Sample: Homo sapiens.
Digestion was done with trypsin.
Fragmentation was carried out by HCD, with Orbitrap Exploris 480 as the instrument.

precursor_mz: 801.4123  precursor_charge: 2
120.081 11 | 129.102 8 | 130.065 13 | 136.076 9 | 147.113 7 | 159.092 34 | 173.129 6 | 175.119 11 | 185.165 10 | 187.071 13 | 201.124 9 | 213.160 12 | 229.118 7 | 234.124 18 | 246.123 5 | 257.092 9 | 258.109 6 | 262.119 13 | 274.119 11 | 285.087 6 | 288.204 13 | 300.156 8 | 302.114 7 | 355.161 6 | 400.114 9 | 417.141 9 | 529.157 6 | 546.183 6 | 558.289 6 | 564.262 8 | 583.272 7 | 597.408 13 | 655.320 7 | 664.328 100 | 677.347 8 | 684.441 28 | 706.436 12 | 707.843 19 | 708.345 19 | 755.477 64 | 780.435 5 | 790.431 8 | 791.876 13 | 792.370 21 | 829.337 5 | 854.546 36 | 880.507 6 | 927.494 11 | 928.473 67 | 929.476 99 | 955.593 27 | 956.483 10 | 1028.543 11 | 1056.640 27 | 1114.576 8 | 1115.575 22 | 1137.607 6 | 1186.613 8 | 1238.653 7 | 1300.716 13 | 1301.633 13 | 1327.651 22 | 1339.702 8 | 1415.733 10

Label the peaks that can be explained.
175.119 = y1 +R, 288.204 = y2 +L, 597.408 = y5 +PVI, 684.441 = y6 +S, 755.477 = y7 +A, 854.546 = y8 +V, 955.593 = y9 +T, 1056.640 = y10 +T, 1300.716 = y12 +DE, 1415.733 = y13 +D, 302.114 = b2 +WD, 417.141 = b3 +D, 546.183 = b4 +E, 829.337 = b7-H2O, 274.119 = a2, 159.092 = imm(W)

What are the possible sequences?
WDDETTVASPVILR
Probability: 0.99
Other possibilities: none close